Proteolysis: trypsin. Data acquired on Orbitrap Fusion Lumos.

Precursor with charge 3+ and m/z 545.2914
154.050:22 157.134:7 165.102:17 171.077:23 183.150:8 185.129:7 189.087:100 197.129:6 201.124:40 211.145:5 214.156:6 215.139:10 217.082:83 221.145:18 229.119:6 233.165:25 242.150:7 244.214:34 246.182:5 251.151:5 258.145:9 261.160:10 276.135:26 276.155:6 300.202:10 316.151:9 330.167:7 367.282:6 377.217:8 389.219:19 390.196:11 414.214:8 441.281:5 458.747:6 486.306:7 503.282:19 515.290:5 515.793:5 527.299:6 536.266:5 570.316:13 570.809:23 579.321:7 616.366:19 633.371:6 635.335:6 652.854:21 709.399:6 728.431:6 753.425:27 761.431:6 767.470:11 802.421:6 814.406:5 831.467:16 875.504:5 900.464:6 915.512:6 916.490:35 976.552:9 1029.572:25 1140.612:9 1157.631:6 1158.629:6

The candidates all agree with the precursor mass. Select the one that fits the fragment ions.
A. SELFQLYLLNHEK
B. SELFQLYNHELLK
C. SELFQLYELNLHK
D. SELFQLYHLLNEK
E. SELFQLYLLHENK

Pick D, SELFQLYHLLNEK.

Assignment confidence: 99%
Ions assigned:
a2: 189.09
internal-QL-CO: 214.16
b2: 217.08
internal-LF-CO: 233.17
internal-QL: 242.15
internal-HL: 251.15
y2-H2O: 258.15
internal-LF: 261.16
internal-FQ: 276.14
y2: 276.16
b3: 330.17
y6++: 377.22
internal-LFQ: 389.22
y3: 390.20
internal-LYH: 414.21
y7++: 458.75
y4: 503.28
y8++: 515.29
y8++ isotope: 515.79
internal-LYHL: 527.30
y9-H2O++: 570.32
y9-NH3++: 570.81
y9++: 579.32
y5: 616.37
y10++: 652.85
y11++: 709.40
y6: 753.43
y7: 916.49
y8: 1029.57
y9-NH3: 1140.61
y9: 1157.63
y9 isotope: 1158.63